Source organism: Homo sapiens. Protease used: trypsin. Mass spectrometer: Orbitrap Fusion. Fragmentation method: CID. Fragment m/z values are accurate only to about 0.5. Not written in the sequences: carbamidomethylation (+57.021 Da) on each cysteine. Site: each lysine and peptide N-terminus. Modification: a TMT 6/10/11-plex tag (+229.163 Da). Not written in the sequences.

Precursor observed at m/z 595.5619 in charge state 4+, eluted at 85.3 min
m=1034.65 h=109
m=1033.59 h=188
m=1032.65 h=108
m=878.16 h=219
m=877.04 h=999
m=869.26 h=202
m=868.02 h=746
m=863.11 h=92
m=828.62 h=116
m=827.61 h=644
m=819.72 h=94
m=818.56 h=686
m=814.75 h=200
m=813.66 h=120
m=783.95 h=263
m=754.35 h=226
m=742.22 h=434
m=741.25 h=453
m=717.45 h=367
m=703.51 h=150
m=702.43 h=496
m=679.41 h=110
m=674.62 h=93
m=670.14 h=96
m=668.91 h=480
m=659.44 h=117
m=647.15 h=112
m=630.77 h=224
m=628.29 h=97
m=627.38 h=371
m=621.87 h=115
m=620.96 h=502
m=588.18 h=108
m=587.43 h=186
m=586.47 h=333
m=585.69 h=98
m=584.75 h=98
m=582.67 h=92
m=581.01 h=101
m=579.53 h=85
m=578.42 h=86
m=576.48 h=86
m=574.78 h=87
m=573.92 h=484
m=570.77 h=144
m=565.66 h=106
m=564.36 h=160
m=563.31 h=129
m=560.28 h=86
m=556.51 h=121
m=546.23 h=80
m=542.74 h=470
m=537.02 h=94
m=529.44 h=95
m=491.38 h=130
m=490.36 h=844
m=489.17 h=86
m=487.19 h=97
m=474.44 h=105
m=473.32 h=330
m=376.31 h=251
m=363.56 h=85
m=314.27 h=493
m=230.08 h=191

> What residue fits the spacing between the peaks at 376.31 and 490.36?
For a gap of 114.05, the match is asparagine (N), with residue mass 114.04.

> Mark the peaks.
y1 +K: 376.31
y2 +N: 490.36
y3 +H: 627.38
y3²⁺: 314.27
y6²⁺ +YSV: 489.17
y7²⁺ +Y: 570.77
y9³⁺ +KE: 542.74
b4: 754.35
b5²⁺ +K: 556.51
b6²⁺ +E: 620.96
b7²⁺ +Y: 702.43
b8²⁺ +Y: 783.95
b9²⁺ +S: 827.61
b10²⁺ +V: 877.04
b12³⁺ +HN: 668.91
b9-H2O²⁺: 818.56
b10-H2O²⁺: 868.02
y9²⁺ or y5: 813.66
y2 iso1: 491.38
y3 iso1: 628.29

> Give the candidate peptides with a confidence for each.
{"DMYDKEYYSVHNK": "99%"}

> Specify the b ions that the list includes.
b4, b5, b6, b7, b8, b9, b10 and b12.

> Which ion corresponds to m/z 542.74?
m/z 542.74, ion y9³⁺, the last 9 residues (KEYYSVHNK), charge 3+.